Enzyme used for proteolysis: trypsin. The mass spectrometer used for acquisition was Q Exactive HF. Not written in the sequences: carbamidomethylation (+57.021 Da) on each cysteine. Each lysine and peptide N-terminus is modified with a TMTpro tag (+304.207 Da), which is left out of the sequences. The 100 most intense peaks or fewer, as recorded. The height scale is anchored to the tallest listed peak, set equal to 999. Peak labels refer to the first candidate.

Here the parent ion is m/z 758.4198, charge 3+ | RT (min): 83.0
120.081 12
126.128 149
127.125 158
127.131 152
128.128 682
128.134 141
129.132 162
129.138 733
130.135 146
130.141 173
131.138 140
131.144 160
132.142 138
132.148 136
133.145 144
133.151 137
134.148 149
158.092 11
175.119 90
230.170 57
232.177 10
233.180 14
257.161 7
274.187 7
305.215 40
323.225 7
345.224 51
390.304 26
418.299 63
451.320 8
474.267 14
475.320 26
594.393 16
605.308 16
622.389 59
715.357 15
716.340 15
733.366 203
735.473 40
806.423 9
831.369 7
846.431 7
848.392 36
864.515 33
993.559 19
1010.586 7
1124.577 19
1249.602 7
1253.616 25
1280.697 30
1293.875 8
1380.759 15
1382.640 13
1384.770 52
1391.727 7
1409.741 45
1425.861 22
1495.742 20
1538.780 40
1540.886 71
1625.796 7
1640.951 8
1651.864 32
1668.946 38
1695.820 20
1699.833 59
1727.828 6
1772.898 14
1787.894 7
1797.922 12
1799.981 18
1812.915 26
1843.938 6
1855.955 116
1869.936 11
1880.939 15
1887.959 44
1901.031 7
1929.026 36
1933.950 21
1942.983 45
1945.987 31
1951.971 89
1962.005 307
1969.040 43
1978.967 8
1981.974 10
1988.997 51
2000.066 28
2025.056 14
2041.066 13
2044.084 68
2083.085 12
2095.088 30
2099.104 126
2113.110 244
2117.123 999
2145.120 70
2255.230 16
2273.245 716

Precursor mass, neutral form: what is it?
Taking the proton mass 1.00728 off the m/z and then multiplying by 3 gives 2272.238 Da.

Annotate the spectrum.
175.119  y1 +R
274.187  y2 +V
345.224  y3 +A
474.267  y4 +E
605.308  y5 +M
733.366  y6 +Q
848.392  y7 +D
1280.697  y8 +K
1409.741  y9 +E
1538.780  y10 +E
1651.864  y11 +L
1855.955  y13 +GF
418.299  b1 +L
475.320  b2 +G
622.389  b3 +F
735.473  b4 +L
864.515  b5 +E
993.559  b6 +E
1425.861  b7 +K
1540.886  b8 +D
1668.946  b9 +Q
1799.981  b10 +M
1929.026  b11 +E
2000.066  b12 +A
158.092  y1-NH3
257.161  y2-NH3
715.357  y6-H2O
716.340  y6-NH3
831.369  y7-NH3
1391.727  y9-H2O
390.304  a1
594.393  a3
1640.951  a9
1901.031  a11
2273.245  prec
806.423  int. EEKD
120.081  immonium F
305.215  intact tag
126.128  tag reporter
127.125  tag reporter
127.131  tag reporter
128.128  tag reporter
128.134  tag reporter
129.132  tag reporter
129.138  tag reporter
130.135  tag reporter
130.141  tag reporter
131.138  tag reporter
131.144  tag reporter
132.142  tag reporter
132.148  tag reporter
133.145  tag reporter
133.151  tag reporter
134.148  tag reporter

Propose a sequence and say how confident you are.
LGFLEEKDQMEAVR (near certain)

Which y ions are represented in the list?
y1, y2, y3, y4, y5, y6, y7, y8, y9, y10, y11 and y13.

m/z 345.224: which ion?
Peak m/z 345.224 -> y3: the last 3 residues (AVR), charge 1+.